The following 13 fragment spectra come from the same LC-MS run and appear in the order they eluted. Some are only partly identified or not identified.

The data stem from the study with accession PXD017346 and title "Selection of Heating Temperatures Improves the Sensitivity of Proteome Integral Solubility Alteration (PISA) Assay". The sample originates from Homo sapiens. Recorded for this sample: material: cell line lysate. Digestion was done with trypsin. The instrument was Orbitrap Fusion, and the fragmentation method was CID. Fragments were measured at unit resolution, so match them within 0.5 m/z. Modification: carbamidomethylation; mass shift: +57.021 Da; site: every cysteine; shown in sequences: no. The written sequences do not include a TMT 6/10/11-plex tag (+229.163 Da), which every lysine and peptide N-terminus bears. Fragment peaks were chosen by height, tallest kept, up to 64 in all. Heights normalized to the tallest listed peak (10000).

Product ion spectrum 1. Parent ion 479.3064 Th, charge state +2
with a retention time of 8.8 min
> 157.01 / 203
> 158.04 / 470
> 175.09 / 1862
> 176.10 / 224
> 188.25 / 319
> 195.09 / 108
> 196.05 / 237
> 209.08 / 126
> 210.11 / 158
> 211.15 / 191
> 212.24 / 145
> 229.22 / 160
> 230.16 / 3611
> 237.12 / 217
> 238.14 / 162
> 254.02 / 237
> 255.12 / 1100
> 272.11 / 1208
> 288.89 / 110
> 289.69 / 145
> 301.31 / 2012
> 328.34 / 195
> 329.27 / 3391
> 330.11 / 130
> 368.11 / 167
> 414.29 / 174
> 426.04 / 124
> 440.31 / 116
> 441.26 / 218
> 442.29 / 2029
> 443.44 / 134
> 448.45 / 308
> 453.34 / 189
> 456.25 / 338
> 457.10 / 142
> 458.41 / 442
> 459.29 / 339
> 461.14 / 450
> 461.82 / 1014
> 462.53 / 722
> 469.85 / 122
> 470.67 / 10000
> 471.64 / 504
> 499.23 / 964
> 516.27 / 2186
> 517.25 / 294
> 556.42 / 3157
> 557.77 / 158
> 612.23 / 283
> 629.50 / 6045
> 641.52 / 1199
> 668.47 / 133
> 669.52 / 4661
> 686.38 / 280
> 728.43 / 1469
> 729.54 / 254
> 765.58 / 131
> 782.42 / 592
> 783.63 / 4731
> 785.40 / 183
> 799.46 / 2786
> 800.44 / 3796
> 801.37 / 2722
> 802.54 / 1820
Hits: {"VLGGINR": "fairly confident"}
Error: +1.3 ppm
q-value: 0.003
Protein: Syntaxin-binding protein 4 (STXBP4, Q6ZWJ1)
Location: 35-41
Marked peaks: y1 +R = 175.09 | y4²⁺ +GIN = 230.16 | y5 +G = 516.27 | y6 +L = 629.50 | b1 +V = 329.27 | b2 +L = 442.29 | b3 +G = 499.23 | b4 +G = 556.42 | b5 +I = 669.52 | b6 +N = 783.63 | y1-H2O = 157.01 | y1-NH3 = 158.04 | y2-NH3 = 272.11 | y4-H2O = 441.26 | y6-NH3 = 612.23 | a1 = 301.31 | a5 = 641.52 | parent-H2O²⁺ = 470.67 | b2 iso1 = 443.44 | y5 iso1 = 517.25

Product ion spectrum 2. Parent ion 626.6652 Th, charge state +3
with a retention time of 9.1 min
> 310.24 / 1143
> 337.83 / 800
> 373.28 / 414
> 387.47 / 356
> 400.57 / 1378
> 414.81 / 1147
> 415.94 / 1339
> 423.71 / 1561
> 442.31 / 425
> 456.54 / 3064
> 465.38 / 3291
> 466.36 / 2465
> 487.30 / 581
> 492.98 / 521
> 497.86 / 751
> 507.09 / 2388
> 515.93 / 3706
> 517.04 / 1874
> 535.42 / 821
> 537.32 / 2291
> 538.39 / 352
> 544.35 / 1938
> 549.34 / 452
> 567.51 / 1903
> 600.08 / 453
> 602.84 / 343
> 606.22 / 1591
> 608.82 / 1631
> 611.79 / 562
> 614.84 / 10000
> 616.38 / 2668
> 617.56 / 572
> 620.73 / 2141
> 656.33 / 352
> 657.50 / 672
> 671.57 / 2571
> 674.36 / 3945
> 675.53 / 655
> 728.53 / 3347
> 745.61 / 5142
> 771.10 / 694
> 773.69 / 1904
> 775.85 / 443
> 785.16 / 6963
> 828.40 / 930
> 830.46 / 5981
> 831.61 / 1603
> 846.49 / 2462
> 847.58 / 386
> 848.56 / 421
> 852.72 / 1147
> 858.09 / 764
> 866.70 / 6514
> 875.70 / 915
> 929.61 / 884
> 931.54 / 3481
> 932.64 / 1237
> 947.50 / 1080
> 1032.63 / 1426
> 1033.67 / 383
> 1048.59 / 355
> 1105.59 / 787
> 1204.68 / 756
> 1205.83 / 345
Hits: not identified

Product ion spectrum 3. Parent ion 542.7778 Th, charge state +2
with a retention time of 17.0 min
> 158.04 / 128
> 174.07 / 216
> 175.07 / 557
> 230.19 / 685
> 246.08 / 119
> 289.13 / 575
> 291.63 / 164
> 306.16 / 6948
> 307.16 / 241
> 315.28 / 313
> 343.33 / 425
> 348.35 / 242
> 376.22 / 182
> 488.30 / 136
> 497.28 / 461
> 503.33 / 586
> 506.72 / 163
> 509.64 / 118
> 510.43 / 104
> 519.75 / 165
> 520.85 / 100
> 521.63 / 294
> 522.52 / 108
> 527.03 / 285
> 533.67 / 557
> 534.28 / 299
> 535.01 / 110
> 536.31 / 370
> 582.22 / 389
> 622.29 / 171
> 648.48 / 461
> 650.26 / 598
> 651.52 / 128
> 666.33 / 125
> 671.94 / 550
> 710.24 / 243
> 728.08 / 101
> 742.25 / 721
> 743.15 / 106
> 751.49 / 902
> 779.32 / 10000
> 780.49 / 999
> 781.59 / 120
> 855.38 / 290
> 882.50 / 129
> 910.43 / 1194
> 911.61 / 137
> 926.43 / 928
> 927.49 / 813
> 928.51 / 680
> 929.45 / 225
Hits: none found

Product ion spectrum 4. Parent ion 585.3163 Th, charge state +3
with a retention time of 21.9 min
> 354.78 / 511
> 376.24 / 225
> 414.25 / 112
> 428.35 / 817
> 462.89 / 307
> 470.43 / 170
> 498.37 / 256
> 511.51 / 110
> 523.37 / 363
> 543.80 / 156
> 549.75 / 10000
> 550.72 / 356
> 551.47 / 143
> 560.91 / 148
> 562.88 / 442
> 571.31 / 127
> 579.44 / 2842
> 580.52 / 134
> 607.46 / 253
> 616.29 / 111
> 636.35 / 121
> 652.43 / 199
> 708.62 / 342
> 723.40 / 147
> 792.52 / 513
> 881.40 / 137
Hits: unidentified

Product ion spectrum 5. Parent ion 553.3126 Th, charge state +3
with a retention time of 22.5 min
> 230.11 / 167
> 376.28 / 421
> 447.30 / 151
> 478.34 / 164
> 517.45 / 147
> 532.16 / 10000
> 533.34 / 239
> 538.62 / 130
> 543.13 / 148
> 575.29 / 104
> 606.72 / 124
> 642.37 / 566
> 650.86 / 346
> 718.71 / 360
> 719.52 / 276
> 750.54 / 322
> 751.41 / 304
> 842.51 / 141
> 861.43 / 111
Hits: unassigned

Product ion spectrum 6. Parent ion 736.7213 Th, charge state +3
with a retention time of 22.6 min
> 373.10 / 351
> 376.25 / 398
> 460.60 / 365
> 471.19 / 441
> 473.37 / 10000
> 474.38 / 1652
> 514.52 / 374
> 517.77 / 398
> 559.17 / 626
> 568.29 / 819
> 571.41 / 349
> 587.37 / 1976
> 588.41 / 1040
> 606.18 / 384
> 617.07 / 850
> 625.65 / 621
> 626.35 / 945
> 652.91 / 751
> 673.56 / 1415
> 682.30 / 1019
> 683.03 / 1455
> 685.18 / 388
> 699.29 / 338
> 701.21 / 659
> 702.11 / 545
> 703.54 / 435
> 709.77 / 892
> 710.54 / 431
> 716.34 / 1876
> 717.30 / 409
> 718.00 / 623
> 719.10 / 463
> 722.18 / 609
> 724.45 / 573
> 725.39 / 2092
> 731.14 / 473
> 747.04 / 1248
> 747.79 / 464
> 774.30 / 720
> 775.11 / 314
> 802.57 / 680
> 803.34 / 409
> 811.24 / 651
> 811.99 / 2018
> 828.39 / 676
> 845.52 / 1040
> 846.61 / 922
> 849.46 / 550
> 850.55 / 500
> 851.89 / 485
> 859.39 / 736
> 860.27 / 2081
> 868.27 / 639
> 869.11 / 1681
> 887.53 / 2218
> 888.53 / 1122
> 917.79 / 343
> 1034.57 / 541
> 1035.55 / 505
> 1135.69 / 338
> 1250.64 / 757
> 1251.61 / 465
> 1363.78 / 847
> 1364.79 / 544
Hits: {"LSESGAIM[Oxidation]TDLEENPK": "confident"}
Error: +1.1 ppm
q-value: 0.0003
Protein: Phosducin-like protein 3 (PDCL3, Q9H2J4)
Location: 198-213
Marked peaks: y1 +K = 376.25 | y2 +P = 473.37 | y3 +N = 587.37 | y4 +E = 716.34 | y5 +E = 845.52 | y10²⁺ = 718.00 | b5 = 703.54 | b6 +A = 774.30 | b7 +I = 887.53 | b8 +M[Oxidation] = 1034.57 | b8²⁺ = 517.77 | b9 +T = 1135.69 | b9²⁺ = 568.29 | b10 +D = 1250.64 | b11 +L = 1363.78 | b11²⁺ = 682.30 | b12²⁺ +E = 747.04 | b10-H2O²⁺ = 617.07 | b11-H2O²⁺ = 673.56 | y2 iso1 = 474.38 | y4 iso1 = 717.30 | b6 iso1 = 775.11 | b7 iso1 = 888.53 | b10 iso1 = 1251.61 | b11 iso1 = 1364.79

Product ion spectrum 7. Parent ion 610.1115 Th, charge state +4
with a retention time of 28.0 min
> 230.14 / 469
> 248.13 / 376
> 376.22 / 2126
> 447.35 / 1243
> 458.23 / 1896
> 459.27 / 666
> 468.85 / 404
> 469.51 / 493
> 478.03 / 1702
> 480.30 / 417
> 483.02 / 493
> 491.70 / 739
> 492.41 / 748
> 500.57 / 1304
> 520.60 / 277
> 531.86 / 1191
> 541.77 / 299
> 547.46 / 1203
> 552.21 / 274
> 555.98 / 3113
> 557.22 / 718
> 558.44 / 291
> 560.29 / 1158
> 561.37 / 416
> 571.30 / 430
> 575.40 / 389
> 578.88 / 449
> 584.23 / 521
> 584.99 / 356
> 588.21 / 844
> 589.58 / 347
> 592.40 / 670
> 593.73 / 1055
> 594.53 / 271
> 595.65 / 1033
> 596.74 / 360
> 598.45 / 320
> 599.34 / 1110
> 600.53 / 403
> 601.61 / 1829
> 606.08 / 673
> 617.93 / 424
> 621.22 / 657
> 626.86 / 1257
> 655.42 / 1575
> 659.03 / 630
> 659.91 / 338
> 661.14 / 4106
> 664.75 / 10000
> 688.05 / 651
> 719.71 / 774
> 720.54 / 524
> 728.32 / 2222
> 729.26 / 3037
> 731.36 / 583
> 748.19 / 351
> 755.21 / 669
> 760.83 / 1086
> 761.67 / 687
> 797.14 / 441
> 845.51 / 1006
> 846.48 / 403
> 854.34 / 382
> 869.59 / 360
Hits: unassigned

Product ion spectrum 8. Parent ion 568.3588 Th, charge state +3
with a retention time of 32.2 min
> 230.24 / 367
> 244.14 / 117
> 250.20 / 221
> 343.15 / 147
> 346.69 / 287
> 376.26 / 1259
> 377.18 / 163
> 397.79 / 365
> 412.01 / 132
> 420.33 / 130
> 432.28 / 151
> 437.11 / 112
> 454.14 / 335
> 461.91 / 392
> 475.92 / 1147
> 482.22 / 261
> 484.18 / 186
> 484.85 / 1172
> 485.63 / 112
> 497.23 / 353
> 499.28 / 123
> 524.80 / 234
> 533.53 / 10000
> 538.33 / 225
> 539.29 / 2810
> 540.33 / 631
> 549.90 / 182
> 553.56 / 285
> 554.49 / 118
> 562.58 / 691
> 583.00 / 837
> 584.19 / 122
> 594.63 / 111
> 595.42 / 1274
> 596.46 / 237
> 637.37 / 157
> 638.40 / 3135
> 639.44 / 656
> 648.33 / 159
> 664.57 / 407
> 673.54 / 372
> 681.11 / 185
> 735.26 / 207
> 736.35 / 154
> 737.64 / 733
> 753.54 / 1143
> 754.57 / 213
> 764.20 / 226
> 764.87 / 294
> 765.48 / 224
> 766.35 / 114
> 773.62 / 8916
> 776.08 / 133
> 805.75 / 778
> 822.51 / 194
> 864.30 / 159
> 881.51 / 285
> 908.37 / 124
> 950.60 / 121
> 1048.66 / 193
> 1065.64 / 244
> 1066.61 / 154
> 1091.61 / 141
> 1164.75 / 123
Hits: {"LVPIQRDLYK": "doubtful"}
Marked peaks: y1 +K = 376.26 | b9²⁺ = 664.57 | y2 or b3 = 539.29 | y7²⁺ or b8²⁺ = 583.00 | parent-H2O³⁺ = 562.58 | y1 iso1 = 377.18

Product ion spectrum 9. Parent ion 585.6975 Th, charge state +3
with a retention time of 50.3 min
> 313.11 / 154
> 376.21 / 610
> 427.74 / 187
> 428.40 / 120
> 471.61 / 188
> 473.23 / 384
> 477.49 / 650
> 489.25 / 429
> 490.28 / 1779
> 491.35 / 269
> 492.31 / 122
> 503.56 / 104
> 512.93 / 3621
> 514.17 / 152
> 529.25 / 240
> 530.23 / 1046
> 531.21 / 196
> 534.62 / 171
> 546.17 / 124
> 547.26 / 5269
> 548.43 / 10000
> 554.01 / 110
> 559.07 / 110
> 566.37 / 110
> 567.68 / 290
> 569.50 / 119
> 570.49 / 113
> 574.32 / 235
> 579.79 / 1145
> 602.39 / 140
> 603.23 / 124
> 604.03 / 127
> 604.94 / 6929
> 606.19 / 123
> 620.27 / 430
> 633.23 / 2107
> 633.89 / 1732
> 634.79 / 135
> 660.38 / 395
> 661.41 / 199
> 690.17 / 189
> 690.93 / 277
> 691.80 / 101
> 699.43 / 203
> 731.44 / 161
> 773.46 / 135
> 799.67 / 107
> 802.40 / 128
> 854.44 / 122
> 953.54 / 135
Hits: unassigned

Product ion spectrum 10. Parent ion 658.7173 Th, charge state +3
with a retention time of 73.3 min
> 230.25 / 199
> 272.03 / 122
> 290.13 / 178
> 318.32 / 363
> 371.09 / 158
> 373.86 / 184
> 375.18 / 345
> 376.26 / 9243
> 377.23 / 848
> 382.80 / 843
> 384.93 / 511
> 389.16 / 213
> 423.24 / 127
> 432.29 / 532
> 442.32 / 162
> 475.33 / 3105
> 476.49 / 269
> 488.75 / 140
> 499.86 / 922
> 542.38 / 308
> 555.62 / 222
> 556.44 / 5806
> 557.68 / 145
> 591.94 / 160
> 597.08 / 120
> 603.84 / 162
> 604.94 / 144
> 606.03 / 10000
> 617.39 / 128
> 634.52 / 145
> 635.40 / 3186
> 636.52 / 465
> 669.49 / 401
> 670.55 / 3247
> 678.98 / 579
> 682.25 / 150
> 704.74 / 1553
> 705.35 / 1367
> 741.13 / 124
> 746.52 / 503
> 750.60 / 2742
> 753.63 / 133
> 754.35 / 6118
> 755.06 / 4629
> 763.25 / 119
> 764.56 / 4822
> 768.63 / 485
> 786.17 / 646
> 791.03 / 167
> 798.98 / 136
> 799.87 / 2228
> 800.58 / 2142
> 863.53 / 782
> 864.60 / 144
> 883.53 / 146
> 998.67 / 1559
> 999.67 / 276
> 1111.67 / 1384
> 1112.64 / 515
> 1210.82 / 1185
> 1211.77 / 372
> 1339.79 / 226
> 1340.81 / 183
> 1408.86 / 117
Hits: {"LVNIVDDLVECVK": "confident"}
Error: +1.4 ppm
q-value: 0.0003
Protein: Kit ligand (KITLG, P21583)
Location: 104-116
Marked peaks: y1 +K = 376.26 | y2 +V = 475.33 | y3 +C = 635.40 | y3²⁺ = 318.32 | y4 +E = 764.56 | y4²⁺ = 382.80 | y5 +V = 863.53 | y5²⁺ = 432.29 | b4 = 669.49 | b5 +V = 768.63 | b5²⁺ = 384.93 | b7 +DD = 998.67 | b7²⁺ = 499.86 | b8 +L = 1111.67 | b9 +V = 1210.82 | b9²⁺ = 606.03 | b10 +E = 1339.79 | b10²⁺ = 670.55 | b12²⁺ +CV = 799.87 | y4-H2O = 746.52 | b3 or b8²⁺ = 556.44 | b11²⁺ or b5-H2O = 750.60 | y1 iso1 = 377.23 | y2 iso1 = 476.49 | y3 iso1 = 636.52 | y5 iso1 = 864.60 | b7 iso1 = 999.67 | b8 iso1 = 1112.64 | b9 iso1 = 1211.77 | b10 iso1 = 1340.81

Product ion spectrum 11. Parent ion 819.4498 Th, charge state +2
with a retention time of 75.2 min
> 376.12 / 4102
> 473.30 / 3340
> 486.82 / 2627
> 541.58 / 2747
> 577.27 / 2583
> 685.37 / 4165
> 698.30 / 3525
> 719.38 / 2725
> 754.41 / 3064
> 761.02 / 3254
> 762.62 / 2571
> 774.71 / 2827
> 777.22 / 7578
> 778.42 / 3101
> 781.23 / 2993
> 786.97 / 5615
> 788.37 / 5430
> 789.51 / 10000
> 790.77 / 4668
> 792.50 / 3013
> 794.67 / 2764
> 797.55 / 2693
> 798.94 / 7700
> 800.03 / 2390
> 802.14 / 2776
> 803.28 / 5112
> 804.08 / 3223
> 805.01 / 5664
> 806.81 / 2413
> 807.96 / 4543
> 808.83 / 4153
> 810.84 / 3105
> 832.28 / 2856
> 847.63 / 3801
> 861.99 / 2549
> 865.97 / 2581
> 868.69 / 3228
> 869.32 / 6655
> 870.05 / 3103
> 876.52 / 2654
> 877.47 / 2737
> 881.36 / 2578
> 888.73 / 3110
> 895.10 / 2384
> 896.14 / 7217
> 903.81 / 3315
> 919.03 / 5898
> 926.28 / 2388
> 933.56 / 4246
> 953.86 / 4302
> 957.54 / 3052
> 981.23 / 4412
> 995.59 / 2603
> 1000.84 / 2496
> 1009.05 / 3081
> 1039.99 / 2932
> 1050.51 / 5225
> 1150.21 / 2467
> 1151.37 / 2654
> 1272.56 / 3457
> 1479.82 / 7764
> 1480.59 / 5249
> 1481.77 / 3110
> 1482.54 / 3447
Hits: not identified

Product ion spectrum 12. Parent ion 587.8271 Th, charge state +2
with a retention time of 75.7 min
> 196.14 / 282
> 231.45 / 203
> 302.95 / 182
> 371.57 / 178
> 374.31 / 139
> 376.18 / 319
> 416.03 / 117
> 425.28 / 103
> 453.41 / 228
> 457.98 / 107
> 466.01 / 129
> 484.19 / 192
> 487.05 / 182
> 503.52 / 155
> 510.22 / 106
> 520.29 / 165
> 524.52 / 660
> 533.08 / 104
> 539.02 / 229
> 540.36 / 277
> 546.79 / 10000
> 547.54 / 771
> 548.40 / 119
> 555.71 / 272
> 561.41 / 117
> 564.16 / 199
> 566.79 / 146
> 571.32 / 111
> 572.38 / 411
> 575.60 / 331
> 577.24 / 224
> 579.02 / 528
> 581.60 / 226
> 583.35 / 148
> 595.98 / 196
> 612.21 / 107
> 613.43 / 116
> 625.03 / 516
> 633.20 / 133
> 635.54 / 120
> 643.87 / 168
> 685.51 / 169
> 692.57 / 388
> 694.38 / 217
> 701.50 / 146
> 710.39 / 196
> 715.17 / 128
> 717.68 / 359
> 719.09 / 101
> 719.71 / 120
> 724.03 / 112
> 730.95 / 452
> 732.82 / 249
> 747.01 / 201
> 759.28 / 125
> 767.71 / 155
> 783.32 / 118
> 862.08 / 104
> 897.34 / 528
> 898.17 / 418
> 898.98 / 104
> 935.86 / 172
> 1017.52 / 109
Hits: no confident match

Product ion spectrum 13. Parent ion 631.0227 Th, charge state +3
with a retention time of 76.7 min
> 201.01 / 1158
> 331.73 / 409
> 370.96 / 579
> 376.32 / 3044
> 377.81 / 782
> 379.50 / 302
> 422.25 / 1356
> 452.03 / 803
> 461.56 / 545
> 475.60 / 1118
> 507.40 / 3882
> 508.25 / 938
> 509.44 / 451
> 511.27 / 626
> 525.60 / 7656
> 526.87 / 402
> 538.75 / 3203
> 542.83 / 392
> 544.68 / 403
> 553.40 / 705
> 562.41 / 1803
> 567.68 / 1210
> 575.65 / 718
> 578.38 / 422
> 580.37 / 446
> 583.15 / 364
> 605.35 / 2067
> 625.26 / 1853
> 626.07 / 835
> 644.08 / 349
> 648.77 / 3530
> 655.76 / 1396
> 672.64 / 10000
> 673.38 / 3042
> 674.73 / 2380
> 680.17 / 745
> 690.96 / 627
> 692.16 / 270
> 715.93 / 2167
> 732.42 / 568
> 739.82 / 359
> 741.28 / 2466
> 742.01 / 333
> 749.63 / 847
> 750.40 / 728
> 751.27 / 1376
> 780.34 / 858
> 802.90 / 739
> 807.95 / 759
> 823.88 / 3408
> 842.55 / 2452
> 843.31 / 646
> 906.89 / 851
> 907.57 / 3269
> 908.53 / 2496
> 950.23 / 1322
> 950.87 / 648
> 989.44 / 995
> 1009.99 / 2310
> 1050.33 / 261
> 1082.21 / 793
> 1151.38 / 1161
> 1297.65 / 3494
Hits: no reliable match